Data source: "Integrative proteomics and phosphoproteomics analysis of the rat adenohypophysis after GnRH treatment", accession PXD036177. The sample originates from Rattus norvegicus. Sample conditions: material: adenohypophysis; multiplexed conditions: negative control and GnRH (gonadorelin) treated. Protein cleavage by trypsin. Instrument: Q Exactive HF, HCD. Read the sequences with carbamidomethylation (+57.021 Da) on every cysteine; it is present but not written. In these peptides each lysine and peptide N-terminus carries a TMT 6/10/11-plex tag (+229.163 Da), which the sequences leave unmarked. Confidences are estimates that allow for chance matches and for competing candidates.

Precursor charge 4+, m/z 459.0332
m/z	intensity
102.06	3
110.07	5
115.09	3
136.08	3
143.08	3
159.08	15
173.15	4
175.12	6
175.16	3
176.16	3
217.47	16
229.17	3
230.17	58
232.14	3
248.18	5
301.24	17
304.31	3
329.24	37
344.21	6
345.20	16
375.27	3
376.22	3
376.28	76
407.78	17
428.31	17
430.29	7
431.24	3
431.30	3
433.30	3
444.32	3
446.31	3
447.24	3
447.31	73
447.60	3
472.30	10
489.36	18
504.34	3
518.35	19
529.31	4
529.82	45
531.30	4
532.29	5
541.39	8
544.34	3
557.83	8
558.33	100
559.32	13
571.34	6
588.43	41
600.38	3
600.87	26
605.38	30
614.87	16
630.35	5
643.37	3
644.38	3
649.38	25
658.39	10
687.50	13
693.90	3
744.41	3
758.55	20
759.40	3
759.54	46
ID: NLKEDGISAAK (99%)
Formula: C72[13C]12H144N17[15N]3O24
Precursor mass error: +3.3 ppm
Intensity explained: 56%
Backbone bonds with an ion: 9 of 10
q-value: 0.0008
From protein: Guanine nucleotide-binding protein G(o) subunit alpha (Gnao1, P59215)
Residues: 22-32
Observed mass: 1832.104 Da
Identified fragments: {"y1": 376.28, "y2": 447.31, "y3": 518.35, "y4": 605.38, "b1": 344.21, "b3++": 407.78, "b4++": 472.30, "b5++": 529.82, "b6++": 558.33, "b7++": 614.87, "b8++": 658.39, "b9++": 693.90, "y2-NH3": 430.29, "b8-H2O++": 649.38, "int AA-CO": 115.09, "int AA": 143.08, "int SA": 159.08, "immonium E": 102.06, "tag ion": 230.17}